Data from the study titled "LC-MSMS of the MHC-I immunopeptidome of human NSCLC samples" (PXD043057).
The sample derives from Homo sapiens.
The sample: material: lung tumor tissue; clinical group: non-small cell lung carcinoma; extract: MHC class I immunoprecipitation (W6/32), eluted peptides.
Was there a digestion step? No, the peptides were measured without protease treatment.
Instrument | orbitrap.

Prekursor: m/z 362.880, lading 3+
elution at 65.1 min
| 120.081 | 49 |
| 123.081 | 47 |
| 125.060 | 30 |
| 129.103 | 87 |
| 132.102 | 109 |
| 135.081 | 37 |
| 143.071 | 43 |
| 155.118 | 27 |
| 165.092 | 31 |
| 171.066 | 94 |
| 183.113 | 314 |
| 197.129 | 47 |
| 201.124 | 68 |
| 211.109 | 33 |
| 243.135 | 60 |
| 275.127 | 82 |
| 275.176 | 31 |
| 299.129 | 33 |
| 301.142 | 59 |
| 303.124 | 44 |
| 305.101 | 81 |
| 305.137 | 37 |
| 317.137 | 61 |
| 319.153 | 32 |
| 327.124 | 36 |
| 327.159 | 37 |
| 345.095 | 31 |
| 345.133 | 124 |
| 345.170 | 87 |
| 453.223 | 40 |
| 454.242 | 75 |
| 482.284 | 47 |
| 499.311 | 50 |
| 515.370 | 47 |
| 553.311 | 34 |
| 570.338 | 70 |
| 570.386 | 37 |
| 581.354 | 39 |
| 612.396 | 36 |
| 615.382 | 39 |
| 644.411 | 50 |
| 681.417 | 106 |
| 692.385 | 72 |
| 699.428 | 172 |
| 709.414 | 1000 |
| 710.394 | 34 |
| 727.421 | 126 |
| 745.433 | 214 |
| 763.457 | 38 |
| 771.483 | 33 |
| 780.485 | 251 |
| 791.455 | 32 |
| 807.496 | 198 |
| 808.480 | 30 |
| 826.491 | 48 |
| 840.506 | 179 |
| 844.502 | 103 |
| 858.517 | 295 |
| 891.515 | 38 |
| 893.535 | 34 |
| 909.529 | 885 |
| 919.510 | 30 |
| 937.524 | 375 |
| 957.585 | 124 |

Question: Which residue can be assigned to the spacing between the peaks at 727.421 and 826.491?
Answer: A difference of 99.070 is observed; it matches valine (V), residue mass 99.068.

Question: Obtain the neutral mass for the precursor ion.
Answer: 1085.618 Da; that is (m/z − 1.00728) times 3.

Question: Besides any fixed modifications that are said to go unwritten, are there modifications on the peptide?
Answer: No, none.

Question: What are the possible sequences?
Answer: {"EVSRVRVEL": "firm, 99%"}

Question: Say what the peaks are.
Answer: [(132.102, "y1"), (615.382, "y5"), (771.483, "y6"), (858.517, "y7"), (957.585, "y8"), (727.421, "b6"), (826.491, "b7"), (243.135, "y2-H2O"), (840.506, "y7-H2O"), (211.109, "b2-H2O"), (454.242, "b4-H2O"), (553.311, "b5-H2O"), (709.414, "b6-H2O"), (710.394, "b6-NH3"), (808.480, "b7-H2O"), (937.524, "b8-H2O"), (201.124, "a2"), (699.428, "a6"), (499.311, "internal SRVR")]

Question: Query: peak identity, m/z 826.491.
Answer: The peak at m/z 826.491 is the ion b7, which here means the first 7 residues (EVSRVRV), charge 1+.

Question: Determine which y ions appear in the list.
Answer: y1, y5, y6, y7 and y8.

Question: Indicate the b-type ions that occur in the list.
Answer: b6 and b7.

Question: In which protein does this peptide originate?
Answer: Leucine-rich repeat-containing protein 45 (LRRC45, Q96CN5), residues 568 to 576.